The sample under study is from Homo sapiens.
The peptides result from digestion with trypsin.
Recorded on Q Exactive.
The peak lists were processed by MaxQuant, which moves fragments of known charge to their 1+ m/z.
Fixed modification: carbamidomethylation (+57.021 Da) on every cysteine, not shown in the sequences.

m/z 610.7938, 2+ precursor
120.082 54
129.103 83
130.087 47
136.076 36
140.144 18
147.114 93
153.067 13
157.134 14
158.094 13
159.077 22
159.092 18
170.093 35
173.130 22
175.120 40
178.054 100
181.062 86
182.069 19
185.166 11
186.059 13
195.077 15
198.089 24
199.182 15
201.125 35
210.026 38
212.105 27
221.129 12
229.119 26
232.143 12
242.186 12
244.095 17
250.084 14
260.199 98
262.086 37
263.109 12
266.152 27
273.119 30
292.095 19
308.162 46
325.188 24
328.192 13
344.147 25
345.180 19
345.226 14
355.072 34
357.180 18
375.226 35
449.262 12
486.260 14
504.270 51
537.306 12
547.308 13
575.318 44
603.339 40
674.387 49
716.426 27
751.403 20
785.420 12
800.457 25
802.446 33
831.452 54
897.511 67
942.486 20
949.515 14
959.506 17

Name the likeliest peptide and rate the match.
* NM(ox)QDLVEDLK - 99%

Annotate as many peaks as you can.
147.114 → y1
260.199 → y2
375.226 → y3
504.270 → y4
603.339 → y5
716.426 → y6
831.452 → y7
959.506 → y8
262.086 → b2
129.103 → y1-H2O
130.087 → y1-NH3
242.186 → y2-H2O
486.260 → y4-H2O
942.486 → y8-NH3
198.089 → b2-CH4SO
344.147 → internal VED
357.180 → internal QDL

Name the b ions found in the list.
b2.

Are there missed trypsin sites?
Count: 0.

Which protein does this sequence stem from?
Keratin, type II cytoskeletal 6B (KRT6B, P04259), residues 241 to 250; the same sequence is also encoded elsewhere (other genes: 1).

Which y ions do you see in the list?
y1, y2, y3, y4, y5, y6, y7 and y8.